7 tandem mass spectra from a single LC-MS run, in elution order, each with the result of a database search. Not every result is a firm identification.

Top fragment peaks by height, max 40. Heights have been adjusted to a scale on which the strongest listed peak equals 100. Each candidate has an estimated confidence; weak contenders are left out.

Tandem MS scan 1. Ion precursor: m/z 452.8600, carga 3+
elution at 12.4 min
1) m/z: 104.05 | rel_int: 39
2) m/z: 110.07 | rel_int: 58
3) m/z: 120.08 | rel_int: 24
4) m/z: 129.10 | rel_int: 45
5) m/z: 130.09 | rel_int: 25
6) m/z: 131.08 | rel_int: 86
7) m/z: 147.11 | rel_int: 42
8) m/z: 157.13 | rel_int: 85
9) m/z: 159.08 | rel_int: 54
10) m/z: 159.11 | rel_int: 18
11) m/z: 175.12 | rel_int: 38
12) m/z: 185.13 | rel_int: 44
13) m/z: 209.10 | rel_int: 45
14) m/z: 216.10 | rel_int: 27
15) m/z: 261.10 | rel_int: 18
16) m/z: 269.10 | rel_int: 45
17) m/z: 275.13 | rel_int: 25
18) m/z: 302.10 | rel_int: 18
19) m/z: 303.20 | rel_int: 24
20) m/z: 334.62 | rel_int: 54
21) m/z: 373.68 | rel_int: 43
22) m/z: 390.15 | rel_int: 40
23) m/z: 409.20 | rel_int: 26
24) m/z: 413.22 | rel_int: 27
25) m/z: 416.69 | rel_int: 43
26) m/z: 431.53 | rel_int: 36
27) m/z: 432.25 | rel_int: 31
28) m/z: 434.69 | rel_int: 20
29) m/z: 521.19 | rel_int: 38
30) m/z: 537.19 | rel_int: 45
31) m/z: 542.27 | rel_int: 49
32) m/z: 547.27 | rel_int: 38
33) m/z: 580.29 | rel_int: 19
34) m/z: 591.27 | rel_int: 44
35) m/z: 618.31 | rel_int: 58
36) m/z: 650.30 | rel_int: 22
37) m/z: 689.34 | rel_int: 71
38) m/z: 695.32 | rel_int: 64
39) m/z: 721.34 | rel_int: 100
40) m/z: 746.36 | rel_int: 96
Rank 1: HHDMM(ox)AADEGVK (65%); alternatively HHDM(ox)MAADEGVK (35%)
Observed mass: 1355.558 Da
Interpreted peaks (first sequence): 104.05 M immonium, 110.07 H immonium, 129.10 y(1)-H2O, 130.09 y(1)-NH3, 147.11 y(1), 261.10 b(4)++, 275.13 b(2), 302.10 internal-DEG, 303.20 y(3), 334.62 b(5)++, 390.15 b(3), 431.53 p-CH4SO+++, 432.25 y(4), 521.19 b(4), 547.27 y(5), 618.31 y(6), 689.34 y(7)

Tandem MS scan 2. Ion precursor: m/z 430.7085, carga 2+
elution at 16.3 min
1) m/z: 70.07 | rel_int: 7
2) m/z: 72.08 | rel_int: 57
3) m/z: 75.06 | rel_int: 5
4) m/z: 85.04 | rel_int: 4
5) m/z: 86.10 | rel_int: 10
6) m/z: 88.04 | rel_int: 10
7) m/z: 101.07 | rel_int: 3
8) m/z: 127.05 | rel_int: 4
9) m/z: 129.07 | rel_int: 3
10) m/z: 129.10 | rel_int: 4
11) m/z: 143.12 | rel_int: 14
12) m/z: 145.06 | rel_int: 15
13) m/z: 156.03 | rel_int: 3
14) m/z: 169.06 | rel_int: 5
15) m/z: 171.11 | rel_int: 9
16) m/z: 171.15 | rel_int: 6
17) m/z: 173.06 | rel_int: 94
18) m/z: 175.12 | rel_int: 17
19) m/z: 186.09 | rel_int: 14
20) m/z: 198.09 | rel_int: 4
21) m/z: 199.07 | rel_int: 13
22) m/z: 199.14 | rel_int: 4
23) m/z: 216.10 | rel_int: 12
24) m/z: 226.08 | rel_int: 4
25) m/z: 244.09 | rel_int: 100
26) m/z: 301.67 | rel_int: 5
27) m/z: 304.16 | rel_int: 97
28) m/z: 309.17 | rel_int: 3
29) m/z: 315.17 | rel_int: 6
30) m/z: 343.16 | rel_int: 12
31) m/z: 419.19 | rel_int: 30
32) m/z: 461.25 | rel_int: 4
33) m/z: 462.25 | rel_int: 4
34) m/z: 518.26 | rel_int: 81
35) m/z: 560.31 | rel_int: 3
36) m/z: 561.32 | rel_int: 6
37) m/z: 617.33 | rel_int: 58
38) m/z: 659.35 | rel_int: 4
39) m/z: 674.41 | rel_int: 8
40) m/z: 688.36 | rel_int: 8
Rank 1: DGAVVDER (99%)
Monoisotopic mass: 859.4036 Da | Mass error: -1.3 ppm | Intensity explained: 86% | Backbone bonds with an ion: 6 of 7 | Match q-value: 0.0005 | Observed mass: 859.402 Da
Interpreted peaks: 72.08 V immonium, 88.04 a(1), 101.07 internal-GA-CO, 129.07 internal-GA, 143.12 internal-AV-CO, 145.06 a(2), 171.11 internal-AV, 171.15 internal-VV-CO, 173.06 b(2), 175.12 y(1), 199.14 internal-VV, 216.10 a(3), 226.08 b(3)-H2O, 244.09 b(3), 304.16 y(2), 309.17 y(5)++, 315.17 a(4), 343.16 b(4), 419.19 y(3), 518.26 y(4), 617.33 y(5), 688.36 y(6)

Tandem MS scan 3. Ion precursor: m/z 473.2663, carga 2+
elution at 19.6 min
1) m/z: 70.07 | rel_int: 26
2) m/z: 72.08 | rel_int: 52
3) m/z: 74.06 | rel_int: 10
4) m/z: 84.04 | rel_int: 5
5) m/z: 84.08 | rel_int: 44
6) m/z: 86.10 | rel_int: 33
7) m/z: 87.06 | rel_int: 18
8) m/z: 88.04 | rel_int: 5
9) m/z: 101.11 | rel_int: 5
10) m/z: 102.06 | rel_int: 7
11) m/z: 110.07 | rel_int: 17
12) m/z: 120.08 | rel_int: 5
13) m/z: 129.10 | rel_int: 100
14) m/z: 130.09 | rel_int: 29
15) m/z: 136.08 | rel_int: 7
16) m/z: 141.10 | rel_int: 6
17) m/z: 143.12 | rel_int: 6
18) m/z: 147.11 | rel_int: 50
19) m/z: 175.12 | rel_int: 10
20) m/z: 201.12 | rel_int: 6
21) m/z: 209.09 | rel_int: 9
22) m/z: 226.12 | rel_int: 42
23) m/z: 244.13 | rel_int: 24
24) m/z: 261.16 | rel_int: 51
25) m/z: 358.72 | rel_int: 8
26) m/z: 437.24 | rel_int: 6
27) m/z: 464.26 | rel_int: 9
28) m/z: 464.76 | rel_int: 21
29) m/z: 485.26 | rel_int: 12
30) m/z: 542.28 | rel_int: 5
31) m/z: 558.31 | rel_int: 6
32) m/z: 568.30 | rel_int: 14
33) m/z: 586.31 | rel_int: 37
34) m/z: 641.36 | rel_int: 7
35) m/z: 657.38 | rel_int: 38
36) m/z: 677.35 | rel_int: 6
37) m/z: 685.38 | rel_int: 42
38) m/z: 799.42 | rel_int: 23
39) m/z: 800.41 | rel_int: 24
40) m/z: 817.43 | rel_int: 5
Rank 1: RAWATVNK (99%)
Monoisotopic mass: 944.5192 Da | Mass error: -1.2 ppm | Intensity explained: 71% | Backbone bonds with an ion: 4 of 7 | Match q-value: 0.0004 | Observed mass: 944.518 Da
Interpreted peaks: 72.08 V immonium, 74.06 T immonium, 84.08 K-NH3 immonium, 87.06 N immonium, 101.11 K immonium, 129.10 y(1)-H2O, 130.09 y(1)-NH3, 147.11 y(1), 201.12 internal-TV, 244.13 y(2)-NH3, 261.16 y(2), 464.26 p-H2O++, 464.76 p-NH3++, 485.26 b(4), 558.31 a(5), 568.30 b(5)-H2O, 586.31 b(5), 657.38 a(6), 685.38 b(6), 799.42 b(7)

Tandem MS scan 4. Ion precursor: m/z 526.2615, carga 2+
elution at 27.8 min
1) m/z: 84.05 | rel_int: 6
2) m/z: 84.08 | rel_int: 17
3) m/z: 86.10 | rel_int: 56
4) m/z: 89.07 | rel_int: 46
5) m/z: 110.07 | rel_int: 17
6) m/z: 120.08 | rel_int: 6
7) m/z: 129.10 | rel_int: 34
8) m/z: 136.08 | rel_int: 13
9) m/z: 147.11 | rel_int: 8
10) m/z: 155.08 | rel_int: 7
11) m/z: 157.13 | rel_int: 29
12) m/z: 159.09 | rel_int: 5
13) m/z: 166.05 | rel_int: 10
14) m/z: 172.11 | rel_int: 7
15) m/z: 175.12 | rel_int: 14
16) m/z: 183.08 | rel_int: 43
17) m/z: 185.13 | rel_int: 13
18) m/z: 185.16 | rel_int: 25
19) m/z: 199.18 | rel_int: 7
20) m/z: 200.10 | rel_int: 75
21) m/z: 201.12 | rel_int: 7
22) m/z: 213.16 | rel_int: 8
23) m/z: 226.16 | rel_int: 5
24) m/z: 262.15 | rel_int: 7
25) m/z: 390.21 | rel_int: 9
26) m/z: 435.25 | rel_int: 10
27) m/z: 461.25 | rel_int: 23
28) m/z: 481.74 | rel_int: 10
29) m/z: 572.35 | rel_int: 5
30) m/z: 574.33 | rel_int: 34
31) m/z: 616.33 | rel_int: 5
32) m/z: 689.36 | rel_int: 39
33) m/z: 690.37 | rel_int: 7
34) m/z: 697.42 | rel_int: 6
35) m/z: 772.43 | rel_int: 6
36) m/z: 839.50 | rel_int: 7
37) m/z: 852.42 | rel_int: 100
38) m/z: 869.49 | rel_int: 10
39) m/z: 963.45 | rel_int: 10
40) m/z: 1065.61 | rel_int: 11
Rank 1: AQYDLAQSR (99%)
Monoisotopic mass: 1050.5094 Da | Mass error: -0.9 ppm | Intensity explained: 64% | Backbone bonds with an ion: 7 of 8 | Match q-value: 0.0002 | Observed mass: 1050.508 Da
Interpreted peaks: 84.05 Q-NH3 immonium, 86.10 L/I immonium, 136.08 Y immonium, 157.13 internal-LA-CO, 172.11 a(2), 175.12 y(1), 183.08 b(2)-NH3, 185.13 internal-LA, 200.10 b(2), 262.15 y(2), 390.21 y(3), 461.25 y(4), 481.74 y(8)-H2O++, 574.33 y(5), 689.36 y(6), 852.42 y(7), 963.45 y(8)-NH3

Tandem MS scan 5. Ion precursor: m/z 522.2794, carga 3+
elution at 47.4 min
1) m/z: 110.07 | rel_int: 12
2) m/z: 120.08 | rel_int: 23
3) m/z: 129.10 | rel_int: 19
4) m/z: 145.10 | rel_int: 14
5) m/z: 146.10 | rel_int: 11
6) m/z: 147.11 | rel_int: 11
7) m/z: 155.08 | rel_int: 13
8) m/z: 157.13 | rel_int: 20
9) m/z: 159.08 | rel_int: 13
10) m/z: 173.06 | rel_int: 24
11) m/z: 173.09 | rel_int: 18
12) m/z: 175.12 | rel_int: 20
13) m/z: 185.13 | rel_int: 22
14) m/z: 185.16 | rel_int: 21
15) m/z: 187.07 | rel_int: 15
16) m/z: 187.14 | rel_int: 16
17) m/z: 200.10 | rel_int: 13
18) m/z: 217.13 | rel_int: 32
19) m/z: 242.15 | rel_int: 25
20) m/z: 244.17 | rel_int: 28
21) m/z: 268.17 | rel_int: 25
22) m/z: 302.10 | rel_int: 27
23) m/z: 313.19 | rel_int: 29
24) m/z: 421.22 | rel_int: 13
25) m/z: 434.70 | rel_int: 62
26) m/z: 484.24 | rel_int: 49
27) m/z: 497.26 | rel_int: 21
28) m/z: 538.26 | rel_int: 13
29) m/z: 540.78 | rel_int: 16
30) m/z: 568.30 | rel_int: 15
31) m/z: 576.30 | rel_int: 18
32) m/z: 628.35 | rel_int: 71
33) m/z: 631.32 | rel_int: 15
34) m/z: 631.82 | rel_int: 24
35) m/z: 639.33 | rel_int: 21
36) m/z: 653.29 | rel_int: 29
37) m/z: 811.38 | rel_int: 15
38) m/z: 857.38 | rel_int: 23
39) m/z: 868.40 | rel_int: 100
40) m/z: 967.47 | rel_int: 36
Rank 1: ATIQALVGGDAAHNAR (99%)
Monoisotopic mass: 1563.8118 Da | Mass error: +2.9 ppm | Intensity explained: 66% | Backbone bonds with an ion: 10 of 15 | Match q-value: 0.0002 | Observed mass: 1563.816 Da
Interpreted peaks: 110.07 H immonium, 145.10 a(2), 155.08 b(2)-H2O, 157.13 internal-AL-CO, 159.08 internal-DA-CO, 173.06 internal-GD, 173.09 b(2), 175.12 y(1), 185.13 internal-AL, 187.07 internal-DA, 200.10 internal-QA, 242.15 internal-IQ, 268.17 b(3)-H2O, 313.19 internal-IQA, 434.70 y(9)++, 484.24 y(10)++, 497.26 y(4), 540.78 y(11)++, 568.30 y(5), 576.30 y(12)++, 631.32 y(13)-H2O++, 631.82 y(13)-NH3++, 639.33 y(6), 811.38 y(8), 868.40 y(9), 967.47 y(10)

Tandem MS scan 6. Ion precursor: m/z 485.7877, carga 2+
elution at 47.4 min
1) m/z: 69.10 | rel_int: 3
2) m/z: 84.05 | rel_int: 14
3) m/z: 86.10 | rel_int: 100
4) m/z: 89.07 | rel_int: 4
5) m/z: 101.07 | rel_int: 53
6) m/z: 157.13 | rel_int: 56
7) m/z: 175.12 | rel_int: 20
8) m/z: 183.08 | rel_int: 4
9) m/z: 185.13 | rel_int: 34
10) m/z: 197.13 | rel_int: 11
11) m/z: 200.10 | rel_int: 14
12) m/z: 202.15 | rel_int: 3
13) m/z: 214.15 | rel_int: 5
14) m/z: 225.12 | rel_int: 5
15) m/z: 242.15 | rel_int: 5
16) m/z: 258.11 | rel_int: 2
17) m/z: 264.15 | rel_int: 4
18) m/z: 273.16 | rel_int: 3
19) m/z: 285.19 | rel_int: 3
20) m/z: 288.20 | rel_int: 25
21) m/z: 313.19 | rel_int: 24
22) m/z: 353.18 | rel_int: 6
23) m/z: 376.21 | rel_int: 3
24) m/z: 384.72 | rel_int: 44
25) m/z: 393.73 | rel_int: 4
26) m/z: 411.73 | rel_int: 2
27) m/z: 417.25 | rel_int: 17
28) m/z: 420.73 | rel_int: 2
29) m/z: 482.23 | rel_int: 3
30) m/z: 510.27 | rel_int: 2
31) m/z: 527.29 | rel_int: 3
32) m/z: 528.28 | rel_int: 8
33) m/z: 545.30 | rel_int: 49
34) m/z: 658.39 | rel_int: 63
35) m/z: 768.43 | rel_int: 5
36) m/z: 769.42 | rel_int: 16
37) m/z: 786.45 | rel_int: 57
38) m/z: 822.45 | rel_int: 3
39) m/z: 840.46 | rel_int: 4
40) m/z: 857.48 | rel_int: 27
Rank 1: LAQLQELR (99%)
Monoisotopic mass: 969.5607 Da | Mass error: +0.1 ppm | Intensity explained: 93% | Backbone bonds with an ion: 7 of 7 | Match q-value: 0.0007 | Observed mass: 969.561 Da
Interpreted peaks: 84.05 E-H2O immonium, 86.10 L/I immonium, 101.07 Q immonium, 157.13 a(2), 175.12 y(1), 185.13 b(2), 200.10 internal-AQ, 214.15 internal-QL-CO, 242.15 internal-QL, 258.11 internal-QE, 264.15 y(4)-H2O++, 273.16 y(4)++, 285.19 a(3), 288.20 y(2), 313.19 b(3), 384.72 y(6)-H2O++, 393.73 y(6)++, 417.25 y(3), 420.73 y(7)-NH3++, 527.29 y(4)-H2O, 528.28 y(4)-NH3, 545.30 y(4), 658.39 y(5), 768.43 y(6)-H2O, 769.42 y(6)-NH3, 786.45 y(6), 840.46 y(7)-NH3, 857.48 y(7)

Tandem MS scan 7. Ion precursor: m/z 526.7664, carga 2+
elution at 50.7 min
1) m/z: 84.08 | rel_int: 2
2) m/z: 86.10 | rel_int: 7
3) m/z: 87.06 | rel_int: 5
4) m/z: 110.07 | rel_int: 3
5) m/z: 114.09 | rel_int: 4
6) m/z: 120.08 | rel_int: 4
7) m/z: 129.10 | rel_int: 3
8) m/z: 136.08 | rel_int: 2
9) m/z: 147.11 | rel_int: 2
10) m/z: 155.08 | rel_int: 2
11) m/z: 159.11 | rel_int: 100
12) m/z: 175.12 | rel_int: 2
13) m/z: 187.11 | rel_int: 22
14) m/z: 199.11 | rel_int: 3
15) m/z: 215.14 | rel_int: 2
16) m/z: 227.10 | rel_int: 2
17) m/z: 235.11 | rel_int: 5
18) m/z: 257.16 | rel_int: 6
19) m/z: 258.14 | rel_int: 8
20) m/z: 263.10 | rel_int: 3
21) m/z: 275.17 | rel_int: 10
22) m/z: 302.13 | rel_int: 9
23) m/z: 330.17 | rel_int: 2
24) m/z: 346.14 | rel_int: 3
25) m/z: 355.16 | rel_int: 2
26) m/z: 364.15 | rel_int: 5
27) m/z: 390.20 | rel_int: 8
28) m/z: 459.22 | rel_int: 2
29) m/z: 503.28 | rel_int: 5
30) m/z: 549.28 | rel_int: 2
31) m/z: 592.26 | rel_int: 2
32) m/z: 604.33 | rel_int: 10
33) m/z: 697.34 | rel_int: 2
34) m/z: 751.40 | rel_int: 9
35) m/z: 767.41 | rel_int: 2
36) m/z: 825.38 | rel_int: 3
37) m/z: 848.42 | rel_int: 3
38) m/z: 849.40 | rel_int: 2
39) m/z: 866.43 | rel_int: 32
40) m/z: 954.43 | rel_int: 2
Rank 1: SVDFTLDQK (99%)
Monoisotopic mass: 1051.5186 Da | Mass error: -0.3 ppm | Intensity explained: 87% | Backbone bonds with an ion: 7 of 8 | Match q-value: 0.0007 | Observed mass: 1051.518 Da
Interpreted peaks: 84.08 K-NH3 immonium, 86.10 L/I immonium, 120.08 F immonium, 129.10 y(1)-H2O, 147.11 y(1), 159.11 a(2), 187.11 b(2), 215.14 internal-TL, 235.11 internal-DF-CO, 257.16 y(2)-H2O, 258.14 y(2)-NH3, 263.10 internal-DF, 275.17 y(2), 302.13 b(3), 330.17 internal-TLD, 346.14 internal-DFT-H2O, 364.15 internal-DFT, 390.20 y(3), 503.28 y(4), 604.33 y(5), 751.40 y(6), 848.42 y(7)-H2O, 849.40 y(7)-NH3, 866.43 y(7)

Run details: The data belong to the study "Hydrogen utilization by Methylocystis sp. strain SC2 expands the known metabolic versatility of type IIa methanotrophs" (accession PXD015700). Sample origin: Methylocystis hydrogenophila. Experimental condition: strain: SC2; material: cells. The digesting enzyme was trypsin. Acquisition instrument: Q Exactive.